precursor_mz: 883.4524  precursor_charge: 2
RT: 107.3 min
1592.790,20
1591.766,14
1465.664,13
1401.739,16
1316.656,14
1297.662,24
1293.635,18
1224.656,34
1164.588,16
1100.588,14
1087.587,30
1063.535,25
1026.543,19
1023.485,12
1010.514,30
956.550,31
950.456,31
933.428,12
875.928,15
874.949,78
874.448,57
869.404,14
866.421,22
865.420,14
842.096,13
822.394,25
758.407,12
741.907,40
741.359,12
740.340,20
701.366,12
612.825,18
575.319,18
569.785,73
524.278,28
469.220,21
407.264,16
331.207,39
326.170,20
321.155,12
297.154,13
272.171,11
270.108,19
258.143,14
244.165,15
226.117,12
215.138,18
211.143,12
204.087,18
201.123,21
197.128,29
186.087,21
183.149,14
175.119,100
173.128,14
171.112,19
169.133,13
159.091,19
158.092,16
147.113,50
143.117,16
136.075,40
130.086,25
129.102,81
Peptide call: ENGQLHMVNLALDGVR
How sure: likely, 70%
Lower-ranked matches: GIISAADRLEAAEMYR - unlikely, 5%
Another sequence also explains some of the peaks.
Labelled peaks for the first candidate: y1 175.119; precursor-NH3++ 874.949; precursor-H2O++ 874.448; y3 331.207; y11 1224.656; y9 956.550; y10 1087.587; y11++ 612.825; y1-NH3 158.092; b15 1591.766

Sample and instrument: Organisms in this study: Homo sapiens and Mus musculus. The sample was digested using trypsin. Data acquired on Q Exactive.